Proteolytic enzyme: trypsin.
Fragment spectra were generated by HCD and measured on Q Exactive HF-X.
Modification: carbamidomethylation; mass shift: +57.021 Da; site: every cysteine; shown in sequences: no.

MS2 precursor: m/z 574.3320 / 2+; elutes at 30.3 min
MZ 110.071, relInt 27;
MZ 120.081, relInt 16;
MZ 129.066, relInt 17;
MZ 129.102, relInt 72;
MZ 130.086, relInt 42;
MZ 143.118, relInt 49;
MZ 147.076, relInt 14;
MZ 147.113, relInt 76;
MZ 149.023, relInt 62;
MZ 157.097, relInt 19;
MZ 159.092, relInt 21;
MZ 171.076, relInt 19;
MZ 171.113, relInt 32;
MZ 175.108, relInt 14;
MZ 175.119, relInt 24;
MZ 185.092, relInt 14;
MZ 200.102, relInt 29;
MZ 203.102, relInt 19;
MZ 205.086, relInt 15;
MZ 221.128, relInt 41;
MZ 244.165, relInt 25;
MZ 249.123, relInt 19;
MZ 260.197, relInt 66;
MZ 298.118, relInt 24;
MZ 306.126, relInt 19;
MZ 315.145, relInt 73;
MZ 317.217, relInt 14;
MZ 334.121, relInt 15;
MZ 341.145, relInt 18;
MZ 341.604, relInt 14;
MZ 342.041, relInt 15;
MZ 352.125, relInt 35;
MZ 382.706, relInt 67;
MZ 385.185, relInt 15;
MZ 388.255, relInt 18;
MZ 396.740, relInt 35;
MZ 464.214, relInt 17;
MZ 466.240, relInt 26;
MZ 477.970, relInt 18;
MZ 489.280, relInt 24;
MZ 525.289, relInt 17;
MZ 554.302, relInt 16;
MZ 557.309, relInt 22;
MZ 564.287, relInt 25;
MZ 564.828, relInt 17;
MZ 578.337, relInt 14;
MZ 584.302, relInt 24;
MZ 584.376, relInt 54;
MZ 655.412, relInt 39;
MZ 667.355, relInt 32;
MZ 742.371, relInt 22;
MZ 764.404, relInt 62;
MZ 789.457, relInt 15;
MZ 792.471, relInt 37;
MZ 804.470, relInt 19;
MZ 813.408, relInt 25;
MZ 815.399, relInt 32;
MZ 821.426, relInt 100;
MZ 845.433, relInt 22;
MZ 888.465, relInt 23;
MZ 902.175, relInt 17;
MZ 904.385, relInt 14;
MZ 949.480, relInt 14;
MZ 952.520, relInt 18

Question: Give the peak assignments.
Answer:
H immonium: 110.071
y1-H2O: 129.102
y1-NH3: 130.086
a2: 143.118
y1: 147.113
b2: 171.113
y2: 260.197
y3: 317.217
y4: 388.255
y8(2+): 396.740
y10(2+): 489.280
b6: 564.287
y6: 584.376
y7: 655.412
y8: 792.471
b10: 888.465

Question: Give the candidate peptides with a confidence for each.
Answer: GIGQHAPVAGIK (99%)

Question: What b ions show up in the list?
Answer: b2, b6 and b10.

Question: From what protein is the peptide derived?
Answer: Alcohol dehydrogenase, class IV (A0A0F7SMQ9), residues 87 to 98.

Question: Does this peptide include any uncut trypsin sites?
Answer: No missed sites.

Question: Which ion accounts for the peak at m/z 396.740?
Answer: Peak m/z 396.740 -> y8(2+): the last 8 residues (HAPVAGIK), charge 2+.